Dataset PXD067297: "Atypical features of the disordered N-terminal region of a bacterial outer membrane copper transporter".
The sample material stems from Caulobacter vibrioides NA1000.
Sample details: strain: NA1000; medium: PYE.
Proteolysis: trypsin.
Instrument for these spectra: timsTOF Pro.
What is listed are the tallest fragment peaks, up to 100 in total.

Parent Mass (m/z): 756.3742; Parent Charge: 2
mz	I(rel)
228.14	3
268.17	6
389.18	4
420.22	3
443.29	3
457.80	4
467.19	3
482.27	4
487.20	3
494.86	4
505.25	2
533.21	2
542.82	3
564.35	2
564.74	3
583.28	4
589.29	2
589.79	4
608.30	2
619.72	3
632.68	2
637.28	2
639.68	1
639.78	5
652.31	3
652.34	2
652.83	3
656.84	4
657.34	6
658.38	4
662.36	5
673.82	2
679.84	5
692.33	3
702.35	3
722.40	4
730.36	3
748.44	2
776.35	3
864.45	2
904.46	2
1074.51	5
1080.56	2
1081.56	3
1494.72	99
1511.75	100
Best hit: QAAYDVQKSTWSK (strong, 90%)
Modifications: none
Elemental formula: C67H102N18O22
Calculated monoisotopic mass: 1510.7416 Da
Explained intensity: 37%
Bonds covered: 6 of 12
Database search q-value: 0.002
Organism: Caulobacter vibrioides
Measured neutral mass: 1510.734 Da
Stretches of unproven order: Q1-A2, A3-D5, S9-T10, W11-K13
Peak annotations: 420.22 is y3; 482.27 is y8^2; 608.30 is y5; 656.84 is y11^2; 776.35 is b7; 864.45 is y7; 904.46 is b8; 1074.51 is b10-18; 1511.75 is parent